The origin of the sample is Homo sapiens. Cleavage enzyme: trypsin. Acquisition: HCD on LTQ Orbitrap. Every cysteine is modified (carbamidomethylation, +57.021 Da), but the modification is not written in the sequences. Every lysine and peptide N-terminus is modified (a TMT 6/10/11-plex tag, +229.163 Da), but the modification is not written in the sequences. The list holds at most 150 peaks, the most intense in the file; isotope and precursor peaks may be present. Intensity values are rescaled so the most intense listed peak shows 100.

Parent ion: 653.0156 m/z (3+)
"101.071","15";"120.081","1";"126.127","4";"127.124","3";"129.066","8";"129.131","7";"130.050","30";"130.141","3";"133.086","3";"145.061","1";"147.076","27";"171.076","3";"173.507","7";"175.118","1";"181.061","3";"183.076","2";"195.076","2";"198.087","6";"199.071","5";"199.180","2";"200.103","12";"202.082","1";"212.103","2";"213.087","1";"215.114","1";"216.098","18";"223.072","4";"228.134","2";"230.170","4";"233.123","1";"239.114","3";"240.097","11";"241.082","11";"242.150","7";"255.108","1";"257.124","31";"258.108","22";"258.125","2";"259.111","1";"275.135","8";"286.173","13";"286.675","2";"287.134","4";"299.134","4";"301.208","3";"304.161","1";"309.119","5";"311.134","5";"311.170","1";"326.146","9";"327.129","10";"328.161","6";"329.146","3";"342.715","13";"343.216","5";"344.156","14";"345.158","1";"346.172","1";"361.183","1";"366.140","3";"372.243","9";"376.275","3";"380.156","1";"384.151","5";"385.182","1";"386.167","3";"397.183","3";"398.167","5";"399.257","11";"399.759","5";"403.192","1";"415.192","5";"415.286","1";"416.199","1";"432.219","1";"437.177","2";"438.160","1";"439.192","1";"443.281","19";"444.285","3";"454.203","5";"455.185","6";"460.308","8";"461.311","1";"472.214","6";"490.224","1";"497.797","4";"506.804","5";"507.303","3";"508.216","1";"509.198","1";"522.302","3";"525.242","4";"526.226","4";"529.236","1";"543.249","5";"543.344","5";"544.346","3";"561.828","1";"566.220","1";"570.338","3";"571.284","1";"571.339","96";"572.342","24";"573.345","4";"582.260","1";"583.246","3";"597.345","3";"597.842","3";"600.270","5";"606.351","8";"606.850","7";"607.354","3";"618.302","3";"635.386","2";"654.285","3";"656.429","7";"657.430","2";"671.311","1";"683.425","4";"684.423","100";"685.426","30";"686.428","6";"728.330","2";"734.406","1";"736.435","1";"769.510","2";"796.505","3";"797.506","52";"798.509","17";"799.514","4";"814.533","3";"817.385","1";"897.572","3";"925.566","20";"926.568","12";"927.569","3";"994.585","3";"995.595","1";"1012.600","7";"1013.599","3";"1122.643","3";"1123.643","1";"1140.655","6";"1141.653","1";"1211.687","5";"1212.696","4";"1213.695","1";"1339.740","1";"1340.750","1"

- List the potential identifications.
  AAAQLLQSQAQQSGAQQ [0.99]

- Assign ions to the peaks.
  101.071 = Q immonium, 126.127 = reporter, 127.124 = reporter, 129.066 = y1-18, 129.131 = reporter, 130.141 = reporter, 145.061 = int SG, 147.076 = y1, 198.087 = int QS-18, 200.103 = int AQ, 216.098 = int QS, 230.170 = tag ion, 242.150 = int QL, 257.124 = y2-18, 258.108 = y2-17, 258.125 = y2-18+i, 259.111 = y2-17+i, 275.135 = y2, 287.134 = int SQA, 301.208 = b1, 326.146 = int QSQ-18, 328.161 = y3-18, 329.146 = y3-17, 344.156 = int QSQ, 345.158 = int QSQ+i, 346.172 = y3, 372.243 = b2, 385.182 = y4-18, 386.167 = y4-17, 403.192 = y4, 415.192 = int QSQA, 415.286 = a3, 416.199 = int QSQA+i, 443.281 = b3, 444.285 = b3+i, 472.214 = y5-18, 490.224 = y5, 543.344 = a4, 544.346 = a4+i, 571.339 = b4, 572.342 = b4+i, 573.345 = b4+2i, 600.270 = y6-18, 656.429 = a5, 657.430 = a5+i, 684.423 = b5, 685.426 = b5+i, 686.428 = b5+2i, 728.330 = y7-18, 769.510 = a6, 797.506 = b6, 798.509 = b6+i, 799.514 = b6+2i, 817.385 = y8, 897.572 = a7, 925.566 = b7, 926.568 = b7+i, 927.569 = b7+2i, 994.585 = b8-18, 995.595 = b8-18+i, 1012.600 = b8, 1013.599 = b8+i, 1122.643 = b9-18, 1123.643 = b9-18+i, 1140.655 = b9, 1141.653 = b9+i, 1211.687 = b10, 1212.696 = b10+i, 1213.695 = b10+2i, 1339.740 = b11, 1340.750 = b11+i

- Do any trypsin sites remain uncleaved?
  No.